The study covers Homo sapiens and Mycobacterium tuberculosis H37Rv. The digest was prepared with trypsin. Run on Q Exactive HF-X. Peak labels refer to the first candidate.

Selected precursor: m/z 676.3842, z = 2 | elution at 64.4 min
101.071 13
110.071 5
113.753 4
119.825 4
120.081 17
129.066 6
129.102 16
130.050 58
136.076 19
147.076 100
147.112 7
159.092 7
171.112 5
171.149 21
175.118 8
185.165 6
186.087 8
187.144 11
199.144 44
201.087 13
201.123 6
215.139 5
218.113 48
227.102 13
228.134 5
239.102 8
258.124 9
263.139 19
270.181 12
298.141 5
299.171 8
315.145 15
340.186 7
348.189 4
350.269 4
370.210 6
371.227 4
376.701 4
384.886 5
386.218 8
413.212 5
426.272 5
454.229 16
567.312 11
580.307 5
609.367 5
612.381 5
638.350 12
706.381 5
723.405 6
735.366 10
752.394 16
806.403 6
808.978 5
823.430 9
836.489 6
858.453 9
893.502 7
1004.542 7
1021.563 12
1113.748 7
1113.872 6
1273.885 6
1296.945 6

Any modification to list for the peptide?
Negative.

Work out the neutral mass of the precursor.
Result 1350.754 Da; calc: (m/z − 1.00728) × 2.

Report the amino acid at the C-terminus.
It is glutamine (Q).

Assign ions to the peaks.
147.076 = y1, 218.113 = y2, 199.144 = b2, 270.181 = b3, 609.367 = b6, 723.405 = b7, 836.489 = b8, 893.502 = b9, 1021.563 = b10, 129.066 = y1-18, 130.050 = y1-17, 201.087 = y2-17, 706.381 = b7-17, 1004.542 = b10-17, 171.149 = a2, 171.112 = int(VA), 186.087 = int(GQ), 227.102 = int(PE), 228.134 = int(LN), 298.141 = int(APE), 299.171 = int(LGQ), 340.186 = int(PEL), 370.210 = int(GQLA), 413.212 = int(NLGQ), 454.229 = int(PELN), 567.312 = int(PELNL), 101.071 = imm(Q)

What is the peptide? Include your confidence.
1) VVAPELNLGQLAQ (99%)